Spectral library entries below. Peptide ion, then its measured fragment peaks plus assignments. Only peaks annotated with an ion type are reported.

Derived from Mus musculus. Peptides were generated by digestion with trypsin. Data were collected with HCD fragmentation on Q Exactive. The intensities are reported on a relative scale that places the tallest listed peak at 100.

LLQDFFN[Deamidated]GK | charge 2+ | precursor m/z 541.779
84.045 / 7 "Imm-Q-NH3"
84.081 / 10 "Imm-K-NH3"
86.096 / 100 "Imm-L/I"
101.071 / 8 "Imm-Q"
120.080 / 24 "Imm-F"
129.102 / 9 "y1-H2O"
147.112 / 7 "y1"
199.180 / 47 "a2"
204.133 / 22 "y2"
227.174 / 15 "b2"
242.149 / 3 "int. LQ"
244.092 / 6 "int. QD"
301.150 / 5 "y3-H2O"
319.160 / 23 "y3"
357.174 / 4 "int. LQD"
391.159 / 4 "int. QDF"
448.217 / 4 "y4-H2O"
466.227 / 8 "y4"
613.295 / 9 "y5"
728.323 / 9 "y6"
838.366 / 5 "y7-H2O"
839.351 / 10 "y7-NH3"
856.379 / 5 "y7"
969.460 / 4 "y8"
Match probability: 99%

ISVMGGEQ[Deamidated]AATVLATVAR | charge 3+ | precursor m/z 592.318
157.133 / 7 "int. LA-CO"
169.096 / 6 "int. SV-H2O"
173.128 / 25 "a2"
175.118 / 32 "y1"
183.112 / 8 "b2-H2O"
185.128 / 7 "int. LA"
187.108 / 6 "int. SV"
201.122 / 22 "b2"
229.129 / 9 "y2-NH3"
244.092 / 7 "int. GGE"
246.155 / 9 "y2"
282.180 / 29 "b3-H2O"
300.191 / 8 "b3"
345.225 / 12 "y3"
446.271 / 43 "y4"
499.297 / 7 "y5-H2O"
517.309 / 96 "y5"
612.380 / 6 "y6-H2O"
630.392 / 100 "y6"
729.459 / 25 "y7"
803.361 / 8 "b8"
830.507 / 33 "y8"
874.404 / 6 "b9"
883.532 / 9 "y9-H2O"
901.546 / 16 "y9"
954.570 / 11 "y10-H2O"
972.582 / 6 "y10"
1028.472 / 10 "b11-H2O"
Match probability: 90%